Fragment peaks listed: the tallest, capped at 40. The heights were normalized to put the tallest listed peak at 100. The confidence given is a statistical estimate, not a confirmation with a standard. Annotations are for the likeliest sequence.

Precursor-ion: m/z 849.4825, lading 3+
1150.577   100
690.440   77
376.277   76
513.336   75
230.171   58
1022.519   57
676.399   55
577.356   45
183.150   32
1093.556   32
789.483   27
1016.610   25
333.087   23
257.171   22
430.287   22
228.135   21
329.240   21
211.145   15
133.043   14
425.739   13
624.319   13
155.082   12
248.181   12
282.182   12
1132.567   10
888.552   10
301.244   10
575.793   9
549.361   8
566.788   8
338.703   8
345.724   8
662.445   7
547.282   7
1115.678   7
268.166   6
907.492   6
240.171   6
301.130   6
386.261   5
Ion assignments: 376.277 [y(1)]; 513.336 [y(2)]; 257.171 [y(2)++]; 676.399 [y(3)]; 338.703 [y(3)++]; 789.483 [y(4)]; 888.552 [y(5)]; 1016.610 [y(7)]; 1115.678 [y(8)]; 329.240 [b(1)]; 430.287 [b(2)]; 577.356 [b(3)]; 690.440 [b(4)]; 907.492 [b(6)]; 1022.519 [b(7)]; 1093.556 [b(8)]; 1150.577 [b(9)]; 1132.567 [b(9)-H2O]; 301.244 [a(1)]; 549.361 [a(3)]; 662.445 [a(4)]; 155.082 [internal GP]; 183.150 [internal PL-CO]; 211.145 [internal PL]; 228.135 [internal AVG]; 268.166 [internal GPL]; 282.182 [internal PLA]; 301.130 [internal YH]; 333.087 [internal C[Carbamidomethyl]GD]; 133.043 [imm C(cam)]; 230.171 [cleaved tag]
Suggested sequence: [TMT6plex]-VTFLC[Carbamidomethyl]GDAGPLAVGAVIYHK[TMT6plex]
Conf.: confident
Mods: a TMT 6/10/11-plex tag on the N-terminus, carbamidomethylation on C5 and a TMT 6/10/11-plex tag on K20 | Mass error: +4.9 ppm | Matched intensity: 92% | Bond coverage: 15 of 19 | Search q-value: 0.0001 | Protein's organism: Mus musculus | Measured neutral mass: 2545.426 Da | Order not fixed by the main ion series: C5-G6, P10-A12, G14-A15

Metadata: Organism: Mus musculus. Conditions of this sample: material: spinal cord, Triton X-100 insoluble fraction; extract: 0.5% Triton X-100 insoluble fraction. Proteolysis was carried out with trypsin. MS used: Orbitrap Fusion Lumos.